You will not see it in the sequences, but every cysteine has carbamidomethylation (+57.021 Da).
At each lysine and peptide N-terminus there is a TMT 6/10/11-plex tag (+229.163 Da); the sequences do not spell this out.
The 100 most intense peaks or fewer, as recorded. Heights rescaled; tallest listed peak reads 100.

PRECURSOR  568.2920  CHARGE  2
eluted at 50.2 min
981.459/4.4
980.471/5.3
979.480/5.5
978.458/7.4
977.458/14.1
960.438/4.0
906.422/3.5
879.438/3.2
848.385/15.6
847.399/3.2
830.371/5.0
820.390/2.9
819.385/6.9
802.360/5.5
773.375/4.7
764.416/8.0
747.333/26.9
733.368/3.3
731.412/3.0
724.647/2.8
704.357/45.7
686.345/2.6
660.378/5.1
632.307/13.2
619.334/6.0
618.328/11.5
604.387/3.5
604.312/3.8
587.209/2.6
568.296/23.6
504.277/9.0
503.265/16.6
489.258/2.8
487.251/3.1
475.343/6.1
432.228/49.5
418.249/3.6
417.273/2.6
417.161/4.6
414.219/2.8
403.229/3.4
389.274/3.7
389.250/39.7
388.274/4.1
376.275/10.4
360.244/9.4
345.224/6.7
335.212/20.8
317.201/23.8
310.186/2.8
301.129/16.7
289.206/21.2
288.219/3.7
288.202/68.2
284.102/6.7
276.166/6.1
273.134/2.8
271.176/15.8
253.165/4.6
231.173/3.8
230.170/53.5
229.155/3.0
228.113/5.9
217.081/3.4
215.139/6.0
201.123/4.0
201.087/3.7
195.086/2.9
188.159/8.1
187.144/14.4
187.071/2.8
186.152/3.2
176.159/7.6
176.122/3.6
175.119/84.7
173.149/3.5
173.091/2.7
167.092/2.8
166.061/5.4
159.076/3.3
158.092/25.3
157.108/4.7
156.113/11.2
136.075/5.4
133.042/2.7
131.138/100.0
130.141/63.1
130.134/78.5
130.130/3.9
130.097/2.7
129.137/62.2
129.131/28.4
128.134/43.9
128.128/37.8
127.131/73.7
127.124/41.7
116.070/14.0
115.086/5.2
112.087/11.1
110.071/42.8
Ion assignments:
175.119	y1
288.202	y2
389.250	y3
504.277	y4
704.357	y6
819.385	y7
317.201	b1
432.228	b2
503.265	b3
632.307	b4
747.333	b5
848.385	b6
157.108	y1-H2O
158.092	y1-NH3
271.176	y2-NH3
487.251	y4-NH3
686.345	y6-H2O
802.360	y7-NH3
414.219	b2-H2O
830.371	b6-H2O
604.312	a4
820.390	a6
568.296	precursor++
159.076	int(N[Deamidated]A-CO)
173.091	int(AE-CO)
187.071	int(N[Deamidated]A)
187.144	int(TL-CO)
201.087	int(AE)
215.139	int(TL)
217.081	int(DT)
417.161	int(AEDT)
112.087	R-NH3 immonium
230.170	cleaved tag
127.124	reporter ion
127.131	reporter ion
128.128	reporter ion
128.134	reporter ion
129.131	reporter ion
129.137	reporter ion
130.130	reporter ion
130.134	reporter ion
130.141	reporter ion
131.138	reporter ion
176.122	y1 iso1
231.173	cleaved tag iso1
289.206	y2 iso1
Best hit: SN[Deamidated]AEDTLR
Est. probability: 99%
PTMs: deamidation on N2 | Calculated monoisotopic mass: 1134.5720 Da | Explained intensity: 77% | Cleavages seen: 7 of 7 | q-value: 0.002 | Taxon: Homo sapiens | Order not fixed by the main ion series: none

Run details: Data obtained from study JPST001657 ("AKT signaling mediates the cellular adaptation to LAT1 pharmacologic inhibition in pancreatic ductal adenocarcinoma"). Sample source (organism): Homo sapiens. Sample conditions: strain: MIA PaCa-2; material: cells. Digestion protease: trypsin. Which instrument? Q Exactive.